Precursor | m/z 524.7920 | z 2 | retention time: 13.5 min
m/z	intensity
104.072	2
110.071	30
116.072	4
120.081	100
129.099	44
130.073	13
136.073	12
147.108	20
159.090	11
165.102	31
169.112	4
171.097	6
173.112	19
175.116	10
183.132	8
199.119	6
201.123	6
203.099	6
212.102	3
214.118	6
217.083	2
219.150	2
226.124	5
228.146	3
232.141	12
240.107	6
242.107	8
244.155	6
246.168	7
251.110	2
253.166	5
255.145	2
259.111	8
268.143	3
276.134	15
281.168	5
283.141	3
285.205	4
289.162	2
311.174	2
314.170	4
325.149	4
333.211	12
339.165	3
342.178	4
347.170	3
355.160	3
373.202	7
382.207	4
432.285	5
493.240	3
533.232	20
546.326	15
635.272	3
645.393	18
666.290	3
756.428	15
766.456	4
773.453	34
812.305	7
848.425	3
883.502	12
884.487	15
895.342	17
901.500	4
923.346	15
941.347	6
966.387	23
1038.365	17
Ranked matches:
1. FQQVNVSVK, 0.99
Modifications: none
Monoisotopic mass: 1047.5713 Da
Mass error: -1.8 ppm
Intensity explained: 35%
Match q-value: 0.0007
Measured neutral mass: 1047.569 Da
Order taken from the database: S7-K9
Peaks accounted for: 120.081 (immonium F); 259.111 (b2-NH3); 276.134 (b2); 333.211 (y3); 342.178 (int(QVN)); 432.285 (y4); 546.326 (y5); 645.393 (y6); 756.428 (y7-NH3); 773.453 (y7); 883.502 (y8-H2O); 884.487 (y8-NH3); 901.500 (y8)

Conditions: Protein cleavage by trypsin.